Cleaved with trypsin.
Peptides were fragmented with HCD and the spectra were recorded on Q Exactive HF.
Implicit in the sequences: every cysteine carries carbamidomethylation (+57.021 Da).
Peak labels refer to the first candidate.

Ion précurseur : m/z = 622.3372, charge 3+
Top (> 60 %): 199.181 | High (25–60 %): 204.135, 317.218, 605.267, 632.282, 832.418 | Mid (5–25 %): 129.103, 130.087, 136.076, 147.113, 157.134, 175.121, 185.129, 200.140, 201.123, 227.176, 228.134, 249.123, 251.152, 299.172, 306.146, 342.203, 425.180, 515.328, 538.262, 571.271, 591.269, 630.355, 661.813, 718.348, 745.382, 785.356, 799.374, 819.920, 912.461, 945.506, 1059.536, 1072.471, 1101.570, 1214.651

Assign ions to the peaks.
y1+	147.113
y2+	204.135
y3+	317.218
y9+	1101.570
y10+	1214.651
y14++	819.920
b2+	227.176
b3+	342.203
b12++	718.348
y1-H2O+	129.103
y1-NH3+	130.087
a2+	199.181
internal DTAH	425.180
Y immonium	136.076

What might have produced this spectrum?
- LIDTAHLYQNEHIIGK: high, 99%

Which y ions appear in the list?
y1, y2, y3, y9, y10 and y14.

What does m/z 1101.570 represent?
The identity of the m/z 1101.570 peak is y9+: the last 9 residues (YQNEHIIGK), charge 1+.